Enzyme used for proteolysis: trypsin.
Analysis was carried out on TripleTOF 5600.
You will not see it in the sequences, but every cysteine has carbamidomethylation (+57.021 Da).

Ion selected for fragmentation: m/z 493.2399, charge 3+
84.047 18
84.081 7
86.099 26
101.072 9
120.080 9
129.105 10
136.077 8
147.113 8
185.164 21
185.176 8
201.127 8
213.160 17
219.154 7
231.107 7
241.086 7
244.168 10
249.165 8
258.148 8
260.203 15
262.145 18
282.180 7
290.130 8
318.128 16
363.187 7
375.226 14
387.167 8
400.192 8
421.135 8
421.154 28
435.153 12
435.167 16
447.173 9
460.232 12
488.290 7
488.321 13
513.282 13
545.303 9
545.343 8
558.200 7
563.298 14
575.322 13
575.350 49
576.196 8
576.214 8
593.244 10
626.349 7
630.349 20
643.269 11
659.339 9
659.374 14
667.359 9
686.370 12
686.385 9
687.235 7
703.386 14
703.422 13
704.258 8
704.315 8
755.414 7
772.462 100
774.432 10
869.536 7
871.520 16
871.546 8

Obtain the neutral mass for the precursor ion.
With 1.00728 as the proton mass, (m/z − 1.00728) × 3 = 1476.698 Da.

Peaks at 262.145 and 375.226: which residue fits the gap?
Taking the difference yields 113.081, in agreement with leucine or isoleucine (L/I), residue mass 113.084.

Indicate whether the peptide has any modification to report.
No, there is none to report.

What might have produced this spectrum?
WMEEQAQSLIDK [high, 99%]

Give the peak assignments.
84.081 (Imm-K-NH3), 86.099 (Imm-L/I), 101.072 (Imm-Q), 147.113 (y1), 262.145 (y2), 290.130 (a2), 318.128 (b2), 375.226 (y3), 447.173 (b3), 558.200 (b4-H2O), 575.350 (y5), 576.214 (b4), 686.370 (y6-NH3), 687.235 (b5-NH3), 703.386 (y6), 704.258 (b5), 774.432 (y7)

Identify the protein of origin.
U1 small nuclear ribonucleoprotein C (SNRPC, P09234), residues 41 to 52.

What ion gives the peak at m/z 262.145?
The ion y2 gives the peak at m/z 262.145; it corresponds to the last 2 residues (DK), charge 1+.

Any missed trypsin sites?
No.

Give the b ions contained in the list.
b2, b3, b4 and b5.